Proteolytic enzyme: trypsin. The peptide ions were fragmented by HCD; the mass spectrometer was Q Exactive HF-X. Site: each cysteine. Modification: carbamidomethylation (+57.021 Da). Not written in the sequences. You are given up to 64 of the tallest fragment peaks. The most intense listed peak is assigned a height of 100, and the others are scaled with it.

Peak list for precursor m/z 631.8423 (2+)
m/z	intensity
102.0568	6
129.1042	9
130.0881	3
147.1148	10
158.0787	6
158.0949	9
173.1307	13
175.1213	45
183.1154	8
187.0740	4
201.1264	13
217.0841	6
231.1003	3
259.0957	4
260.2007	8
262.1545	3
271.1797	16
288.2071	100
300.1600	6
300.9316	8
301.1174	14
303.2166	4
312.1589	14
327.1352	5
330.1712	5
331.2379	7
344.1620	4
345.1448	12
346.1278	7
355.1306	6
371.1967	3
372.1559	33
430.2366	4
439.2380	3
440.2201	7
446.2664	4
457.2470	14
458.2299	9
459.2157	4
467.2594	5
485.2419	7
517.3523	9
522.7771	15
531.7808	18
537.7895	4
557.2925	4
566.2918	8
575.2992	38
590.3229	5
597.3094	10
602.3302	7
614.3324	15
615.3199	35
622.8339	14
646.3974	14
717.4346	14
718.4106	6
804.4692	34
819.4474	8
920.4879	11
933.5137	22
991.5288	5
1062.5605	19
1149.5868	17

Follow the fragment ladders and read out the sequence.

Precursor m/z 631.8423, charge 2+, neutral mass 1261.670 Da.

y series read C-terminus first; origin at water plus a proton (19.018):
y1 147.1148: +128.0970 = K
y2 303.2166: +156.1018 = R
y4 517.3523: +214.1357 = a mass that would fit L/I + T
y5 646.3974: +129.0451 = E
y6 717.4346: +71.0372 = A
y7 804.4692: +87.0346 = S
y8 933.5137: +129.0445 = E
y9 1062.5605: +129.0468 = E
y10 1149.5868: +87.0263 = S
Subtracting the last y ion from MH+: 113.09 = L/I

b series read N-terminus first; origin at a proton (1.007):
b2 201.1264: +200.1191 = a mass that would fit L/I + S, or T + V
b3 330.1712: +129.0448 = E
b4 459.2157: +129.0445 = E

Partial sequence: LSEESAE<gap 214.1357>RK. Any L could be I.

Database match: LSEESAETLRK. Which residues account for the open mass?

TL accounts for the 214.1357 gap (calc. 214.132).
Its calculated mass is 1261.651 Da, and the precursor gives 1261.670.

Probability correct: 99%
Peaks accounted for: 147.1148 is y1 | 303.2166 is y2 | 517.3523 is y4 | 646.3974 is y5 | 717.4346 is y6 | 804.4692 is y7 | 933.5137 is y8 | 467.2594 is y8(2+) | 1062.5605 is y9 | 531.7808 is y9(2+) | 1149.5868 is y10 | 575.2992 is y10(2+) | 201.1264 is b2 | 330.1712 is b3 | 459.2157 is b4 | 129.1042 is y1-H2O | 130.0881 is y1-NH3 | 522.7771 is y9-H2O(2+) | 566.2918 is y10-H2O(2+) | 183.1154 is b2-H2O | 312.1589 is b3-H2O | 173.1307 is a2 | 622.8339 is p-H2O(2+) | 346.1278 is internal SEE | 102.0568 is imm(E)